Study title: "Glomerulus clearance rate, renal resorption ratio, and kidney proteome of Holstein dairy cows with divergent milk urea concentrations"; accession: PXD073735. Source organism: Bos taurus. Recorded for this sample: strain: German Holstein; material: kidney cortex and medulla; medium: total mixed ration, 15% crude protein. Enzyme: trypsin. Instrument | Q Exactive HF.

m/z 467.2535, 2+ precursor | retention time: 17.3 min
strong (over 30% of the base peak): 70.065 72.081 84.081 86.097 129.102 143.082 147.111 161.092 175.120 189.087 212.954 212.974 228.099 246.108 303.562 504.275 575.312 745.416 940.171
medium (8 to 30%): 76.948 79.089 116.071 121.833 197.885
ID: STGLASGVNK (0.99)
Modifications: none
Theoretical neutral mass: 932.4927 Da
Precursor error: -0.3 ppm
Intensity explained: 63%
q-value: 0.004
Neutral mass: 932.492 Da
Ion assignments: 147.111 [y1+]; 504.275 [y5+]; 575.312 [y6+]; 745.416 [y8+]; 189.087 [b2+]; 246.108 [b3+]; 129.102 [y1-H2O+]; 228.099 [b3-H2O+]; 161.092 [a2+]; 72.081 [immonium V]; 84.081 [immonium K-NH3]; 86.097 [immonium L/I]